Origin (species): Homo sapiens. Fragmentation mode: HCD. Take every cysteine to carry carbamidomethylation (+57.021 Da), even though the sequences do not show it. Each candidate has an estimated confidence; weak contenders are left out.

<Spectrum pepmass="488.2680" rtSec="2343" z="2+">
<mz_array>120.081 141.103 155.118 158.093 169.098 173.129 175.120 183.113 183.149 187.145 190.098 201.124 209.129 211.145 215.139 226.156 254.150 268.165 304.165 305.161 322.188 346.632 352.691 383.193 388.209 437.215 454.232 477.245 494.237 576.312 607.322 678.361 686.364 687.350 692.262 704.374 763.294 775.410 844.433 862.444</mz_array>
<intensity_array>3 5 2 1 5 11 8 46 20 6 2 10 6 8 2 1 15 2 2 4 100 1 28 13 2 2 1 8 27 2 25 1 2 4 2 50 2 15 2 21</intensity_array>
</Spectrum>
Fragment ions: 175.12 y1 | 322.19 y2 | 437.22 y3 | 494.24 y4 | 607.32 y5 | 304.17 y5++ | 704.37 y6 | 352.69 y6++ | 775.41 y7 | 388.21 y7++ | 862.44 y8 | 201.12 b2 | 158.09 y1-NH3 | 305.16 y2-NH3 | 686.36 y6-H2O | 687.35 y6-NH3 | 844.43 y8-H2O | 183.11 b2-H2O | 254.15 b3-H2O | 173.13 a2 | 141.10 AP-CO internal | 169.10 AP internal | 183.15 PL-CO internal | 211.15 PL internal | 268.17 PLG internal | 383.19 PLGD internal | 120.08 immonium F
Possible sequences:
1) ISAPLGDFR 0.99
Modified residues: none
Formula: C44H70N12O13
Monoisotopic mass: 974.5185 Da
Explained intensity: 92%
Precursor neutral mass: 974.521 Da
Order not fixed by the main ion series: none